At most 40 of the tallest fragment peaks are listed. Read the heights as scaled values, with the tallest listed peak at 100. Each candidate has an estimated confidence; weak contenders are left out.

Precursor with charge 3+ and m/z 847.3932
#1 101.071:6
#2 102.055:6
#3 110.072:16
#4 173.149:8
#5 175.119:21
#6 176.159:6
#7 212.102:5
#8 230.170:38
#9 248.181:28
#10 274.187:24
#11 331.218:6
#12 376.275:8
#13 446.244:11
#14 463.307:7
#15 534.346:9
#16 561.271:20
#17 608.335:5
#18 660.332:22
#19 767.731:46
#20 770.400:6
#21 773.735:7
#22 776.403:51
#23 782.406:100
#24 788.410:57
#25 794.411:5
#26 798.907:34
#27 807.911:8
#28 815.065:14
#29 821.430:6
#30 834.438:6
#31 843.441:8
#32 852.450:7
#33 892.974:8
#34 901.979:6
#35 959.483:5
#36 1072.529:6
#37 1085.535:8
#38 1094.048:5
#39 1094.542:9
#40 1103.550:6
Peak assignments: tag ion = 230.17 | b10-H3PO4^2 = 798.91 | y2 = 274.19 | y1 = 175.12 | b3 = 561.27 | b2 = 446.24 | imm E = 102.06 | b1 = 331.22 | imm Q = 101.07 | y8 = 959.48 | b7-H3PO4^2 = 608.34
Candidate: [TMT6plex]-TDDVS[Phospho]EK[TMT6plex]TS[Phospho]LADQEEVR (fair, 75%); [TMT6plex]-TDDVS[Phospho]EK[TMT6plex]T[Phospho]SLADQEEVR (speculative, 25%)
The doubt is over which residue is modified.
From protein: Phospholipid-transporting ATPase IA (Atp8a1, P70704); Position in protein: 21-37; Protein's organism: Mus musculus

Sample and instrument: The sample comes from Mus musculus. Sample conditions: method: TMT labelled, phosphopeptide enrichment, LC-MS/MS. The peptides come from proteins digested with trypsin. Frag. method: HCD.